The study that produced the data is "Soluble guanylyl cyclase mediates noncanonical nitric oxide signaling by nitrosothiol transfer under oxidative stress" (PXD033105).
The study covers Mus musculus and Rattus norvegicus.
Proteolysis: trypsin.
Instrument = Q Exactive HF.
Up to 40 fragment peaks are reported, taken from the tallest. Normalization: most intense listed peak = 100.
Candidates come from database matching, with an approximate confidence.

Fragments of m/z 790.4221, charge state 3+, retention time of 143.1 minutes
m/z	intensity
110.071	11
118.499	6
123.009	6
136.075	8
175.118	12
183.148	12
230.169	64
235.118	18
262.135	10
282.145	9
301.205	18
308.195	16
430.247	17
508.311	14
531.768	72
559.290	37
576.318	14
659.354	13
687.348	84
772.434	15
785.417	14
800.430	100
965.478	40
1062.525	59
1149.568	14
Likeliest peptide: [TMT6plex]-AEEQLPPLLSPPSPSTPHSR
Probability: 90%
Other candidates: nothing close
Modified residues: a TMT 6/10/11-plex tag on the N-terminus | Molecular formula: C102[13C]4H170N27[15N]O33 | Share of listed intensity explained: 92% | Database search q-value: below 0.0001 | Measured neutral mass: 2368.244 Da | Order taken from the database: P6-L9, P12-S19
Peaks accounted for: b5+ (800.43), b4+ (687.35), y10++ (531.77), whole tag (230.17), y10+ (1062.53), y9+ (965.48), b3+ (559.29), int. PH (235.12), b1+ (301.21), b2+ (430.25), int. LPP (308.20), a5+ (772.43), y11+ (1149.57), int. PPLLS (508.31), y15++ (785.42), a4+ (659.35), y1+ (175.12), imm H (110.07), int. SPP (282.15)